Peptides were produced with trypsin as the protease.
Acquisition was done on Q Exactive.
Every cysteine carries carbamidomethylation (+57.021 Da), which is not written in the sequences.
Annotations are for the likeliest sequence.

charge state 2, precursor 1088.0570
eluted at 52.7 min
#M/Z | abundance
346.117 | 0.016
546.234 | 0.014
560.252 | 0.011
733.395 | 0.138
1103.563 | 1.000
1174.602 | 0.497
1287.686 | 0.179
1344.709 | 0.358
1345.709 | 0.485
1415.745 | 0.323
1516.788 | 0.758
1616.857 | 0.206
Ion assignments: int CGQ 346.117 | b5 560.252 | y6 733.395 | y9 1103.563 | y10 1174.602 | y11 1287.686 | y12 1344.709 | y12+i 1345.709 | y13 1415.745 | y14 1516.788
Hits:
#1 LTCGQVTAGLAPCLPYLQGR 90%
PTMs: only the fixed ones; Molecular formula: C94H155N27O28S2; Monoisotopic mass: 2174.0976 Da; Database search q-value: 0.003; Measured neutral mass: 2174.099 Da; Stretches of unproven order: L1-Q5, P12-L14, P15-R20